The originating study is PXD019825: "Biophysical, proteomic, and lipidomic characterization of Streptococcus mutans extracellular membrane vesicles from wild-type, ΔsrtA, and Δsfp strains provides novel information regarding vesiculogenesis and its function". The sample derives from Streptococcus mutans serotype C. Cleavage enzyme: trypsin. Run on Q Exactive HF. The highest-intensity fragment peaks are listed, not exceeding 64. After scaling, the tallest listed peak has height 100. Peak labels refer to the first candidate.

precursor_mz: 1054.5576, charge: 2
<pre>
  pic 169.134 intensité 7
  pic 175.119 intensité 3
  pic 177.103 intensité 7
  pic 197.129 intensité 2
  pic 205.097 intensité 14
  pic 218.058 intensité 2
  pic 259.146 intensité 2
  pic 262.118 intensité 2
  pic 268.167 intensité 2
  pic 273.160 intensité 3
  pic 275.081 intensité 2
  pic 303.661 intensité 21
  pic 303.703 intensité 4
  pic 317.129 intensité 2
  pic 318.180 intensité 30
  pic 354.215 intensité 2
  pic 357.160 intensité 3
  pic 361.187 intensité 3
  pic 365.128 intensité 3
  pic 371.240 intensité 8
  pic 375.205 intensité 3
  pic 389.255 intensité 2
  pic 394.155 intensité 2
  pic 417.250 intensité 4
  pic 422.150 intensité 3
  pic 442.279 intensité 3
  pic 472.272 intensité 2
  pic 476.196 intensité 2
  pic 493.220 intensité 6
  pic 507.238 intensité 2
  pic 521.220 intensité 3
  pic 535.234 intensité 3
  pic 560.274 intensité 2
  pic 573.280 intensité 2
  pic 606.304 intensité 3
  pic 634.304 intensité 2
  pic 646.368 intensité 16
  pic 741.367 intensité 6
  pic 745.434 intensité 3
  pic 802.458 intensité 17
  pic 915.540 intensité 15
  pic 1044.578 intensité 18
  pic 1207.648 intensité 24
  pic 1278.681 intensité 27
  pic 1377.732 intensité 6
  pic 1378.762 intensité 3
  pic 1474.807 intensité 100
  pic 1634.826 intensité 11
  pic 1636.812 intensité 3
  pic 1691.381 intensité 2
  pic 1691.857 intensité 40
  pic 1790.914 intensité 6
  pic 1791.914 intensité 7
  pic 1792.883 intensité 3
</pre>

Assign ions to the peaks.
175.12: y1, 371.24: y3, 442.28: y4, 646.37: y6, 745.43: y7, 802.46: y8, 915.54: y9, 1044.58: y10, 1207.65: y11, 1278.68: y12, 1474.81: y14, 1634.83: y15, 1691.86: y16, 1790.91: y17, 205.10: b2, 318.18: b3, 417.25: b4, 634.30: b6, 354.22: y3-NH3, 177.10: a2, 389.26: a4, 606.30: a6, 169.13: int PV-CO, 197.13: int PV, 218.06: int GC[Carbamidomethyl], 268.17: int PVA, 317.13: int VGC[Carbamidomethyl], 357.16: int C[Carbamidomethyl]PV, 361.19: int GVGF, 375.21: int VGFA, 560.27: int PVAYE, 1791.91: y17 isotope

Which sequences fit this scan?
GFIVGC[Carbamidomethyl]PVAYELGVGFAPVR
Probability correct: 99%

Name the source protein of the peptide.
Adenine phosphoribosyltransferase (apt, Q8DT95), residues 59 to 78.

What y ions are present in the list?
y1, y3, y4, y6, y7, y8, y9, y10, y11, y12, y14, y15, y16 and y17.